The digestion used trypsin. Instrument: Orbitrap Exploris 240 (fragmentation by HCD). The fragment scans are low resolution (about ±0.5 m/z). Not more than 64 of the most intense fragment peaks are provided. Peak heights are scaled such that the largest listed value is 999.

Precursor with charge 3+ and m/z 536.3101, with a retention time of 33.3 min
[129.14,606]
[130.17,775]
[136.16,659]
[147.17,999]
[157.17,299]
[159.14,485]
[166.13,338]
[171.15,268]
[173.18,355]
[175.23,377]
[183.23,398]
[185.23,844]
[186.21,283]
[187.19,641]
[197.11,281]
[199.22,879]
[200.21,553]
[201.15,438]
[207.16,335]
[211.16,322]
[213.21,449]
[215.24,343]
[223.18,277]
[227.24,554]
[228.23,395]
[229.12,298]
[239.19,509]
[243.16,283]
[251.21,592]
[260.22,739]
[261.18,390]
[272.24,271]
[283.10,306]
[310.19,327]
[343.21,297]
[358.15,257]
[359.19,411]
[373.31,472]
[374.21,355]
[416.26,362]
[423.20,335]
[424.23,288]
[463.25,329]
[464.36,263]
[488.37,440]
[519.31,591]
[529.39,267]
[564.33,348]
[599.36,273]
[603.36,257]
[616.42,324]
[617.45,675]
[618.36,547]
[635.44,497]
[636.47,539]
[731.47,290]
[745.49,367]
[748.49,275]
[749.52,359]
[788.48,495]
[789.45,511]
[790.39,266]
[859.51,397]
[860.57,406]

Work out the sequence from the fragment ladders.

Precursor (3+) at m/z 536.3101: neutral mass 1605.908 Da.

We read the y series from the C-terminus, starting from water plus a proton (19.018):
y1 147.17: +128.15 = K/Q
y2 260.22: +113.05 = L/I
y3 373.31: +113.09 = L/I
y4 488.37: +115.06 = D
y5 617.45: +129.08 = E
y6 731.47: +114.02 = N
y7 788.48: +57.01 = G
y8 859.51: +71.03 = A
From the last y ion to the intact peptide (MH+): 747.41 = a gap that this step does not resolve

Reading from the N-terminal end, the b series starts at a proton (1.007):
b2 213.21: +212.20 = possibly D + P, or L/I + V
b4 463.25: +250.04 = possibly C + F, or C + M(+15.99), or H + L/I, or S + Y
b5 564.33: +101.08 = T
b6 635.44: +71.11 = A
b7 748.49: +113.05 = L/I

The steps fix (212.20 Da)(250.04 Da)TALAGNEDLL(K/Q), where a mass stands for residues that they leave open. L stands for leucine or isoleucine, which have the same mass.

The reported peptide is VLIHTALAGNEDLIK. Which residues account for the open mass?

VL weighs 212.152, for the gap of 212.20.
IH weighs 250.143, for the gap of 250.04.
Calculated mass 1605.909 Da; observed 1605.908 Da.

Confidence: near certain
Fragment assignments:
147.17 y1
185.23 a2
260.22 y2
617.45 y5
129.14 y1-H2O
635.44 b6
788.48 y7
373.31 y3
213.21 b2
488.37 y4
859.51 y8
564.33 b5
463.25 b4
731.47 y6
243.16 y2-NH3
748.49 b7
599.36 y5-H2O